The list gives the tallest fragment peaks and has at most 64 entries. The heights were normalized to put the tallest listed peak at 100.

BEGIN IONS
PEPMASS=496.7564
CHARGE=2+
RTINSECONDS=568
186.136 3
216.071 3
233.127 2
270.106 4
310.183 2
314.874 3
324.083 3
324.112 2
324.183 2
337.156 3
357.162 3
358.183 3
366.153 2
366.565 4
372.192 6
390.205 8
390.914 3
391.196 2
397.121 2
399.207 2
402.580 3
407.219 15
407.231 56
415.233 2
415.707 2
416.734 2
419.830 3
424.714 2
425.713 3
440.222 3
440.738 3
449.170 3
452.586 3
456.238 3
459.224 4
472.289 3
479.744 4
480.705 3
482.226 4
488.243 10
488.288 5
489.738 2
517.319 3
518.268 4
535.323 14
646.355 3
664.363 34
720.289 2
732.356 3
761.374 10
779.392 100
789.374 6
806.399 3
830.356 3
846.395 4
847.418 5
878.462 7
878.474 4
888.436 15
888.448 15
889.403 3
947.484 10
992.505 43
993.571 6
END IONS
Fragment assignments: y6^2+ (390.205) | y3 (407.231) | prec-NH3^2+ (488.243) | y4 (535.323) | y5-H2O (646.355) | y5 (664.363) | y6-H2O (761.374) | y6 (779.392) | b7 (846.395) | y7 (878.462) | prec (992.505)
Interpretation: NVDEKPYK
P(correct): 0.99
Modifications: none; Error: +0.8 ppm; Bond coverage: 6 of 7; Precursor neutral mass: 991.498 Da; Residues whose order the peaks leave open: P6-Y7

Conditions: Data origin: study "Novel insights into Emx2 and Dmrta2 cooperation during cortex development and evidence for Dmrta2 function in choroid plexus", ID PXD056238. Species of origin: Mus musculus. The enzyme used for digestion was trypsin. Spectrometer: timsTOF Pro.